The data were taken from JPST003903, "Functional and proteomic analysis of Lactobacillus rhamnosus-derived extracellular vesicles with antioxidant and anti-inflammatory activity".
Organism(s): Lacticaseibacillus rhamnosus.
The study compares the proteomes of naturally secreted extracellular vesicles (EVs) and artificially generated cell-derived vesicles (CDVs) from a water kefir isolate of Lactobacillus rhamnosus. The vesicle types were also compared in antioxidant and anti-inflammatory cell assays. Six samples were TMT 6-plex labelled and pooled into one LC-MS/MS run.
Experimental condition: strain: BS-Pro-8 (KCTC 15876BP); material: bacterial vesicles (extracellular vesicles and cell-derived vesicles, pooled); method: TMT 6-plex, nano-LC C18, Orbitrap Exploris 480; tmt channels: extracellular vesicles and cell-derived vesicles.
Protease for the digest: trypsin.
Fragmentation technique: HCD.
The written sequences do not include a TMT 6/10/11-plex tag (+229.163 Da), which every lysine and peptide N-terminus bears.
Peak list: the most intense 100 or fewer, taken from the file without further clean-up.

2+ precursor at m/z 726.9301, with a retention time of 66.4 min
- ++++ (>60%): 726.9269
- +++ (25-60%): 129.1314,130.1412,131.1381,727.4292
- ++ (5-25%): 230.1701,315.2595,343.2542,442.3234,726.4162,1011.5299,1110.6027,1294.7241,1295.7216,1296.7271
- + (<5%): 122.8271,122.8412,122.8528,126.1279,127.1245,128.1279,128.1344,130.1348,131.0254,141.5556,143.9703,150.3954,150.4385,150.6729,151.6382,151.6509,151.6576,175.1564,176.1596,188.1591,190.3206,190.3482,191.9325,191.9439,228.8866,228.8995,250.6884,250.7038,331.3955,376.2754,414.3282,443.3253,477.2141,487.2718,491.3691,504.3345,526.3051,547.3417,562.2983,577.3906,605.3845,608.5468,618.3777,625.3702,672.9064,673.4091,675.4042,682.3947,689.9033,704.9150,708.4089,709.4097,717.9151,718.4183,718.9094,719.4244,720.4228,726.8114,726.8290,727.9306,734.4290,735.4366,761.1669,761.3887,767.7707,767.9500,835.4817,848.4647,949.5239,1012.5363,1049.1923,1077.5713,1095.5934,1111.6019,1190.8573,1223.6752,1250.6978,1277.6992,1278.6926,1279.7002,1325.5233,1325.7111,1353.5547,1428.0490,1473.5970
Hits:
1. IVYETNQK	confident, 99%
Mass error: +4.6 ppm
Matched intensity: 72%
Bond coverage: 7 of 7
Stretches of unproven order: none
Identified fragments: y1 376.2754 | y2 504.3345 | y3 618.3777 | y4 719.4244 | y5 848.4647 | y6 1011.5299 | y7 1110.6027 | b1 343.2542 | b2 442.3234 | b3 605.3845 | b4 734.4290 | b5 835.4817 | b6 949.5239 | b7 1077.5713 | a1 315.2595 | a2 414.3282 | a3 577.3906 | precursor-18(2+) 717.9151 | precursor-17(2+) 718.4183 | precursor(2+) 726.9269 | whole tag 230.1701 | reporter ion 126.1279 | reporter ion 127.1245 | reporter ion 128.1279 | reporter ion 128.1344 | reporter ion 129.1314 | reporter ion 130.1348 | reporter ion 130.1412 | reporter ion 131.1381 | b2 M+1 443.3253 | y4 M+1 720.4228 | precursor(2+) M+1 727.4292 | precursor(2+) M+2 727.9306 | b4 M+1 735.4366 | y6 M+1 1012.5363 | y7 M+1 1111.6019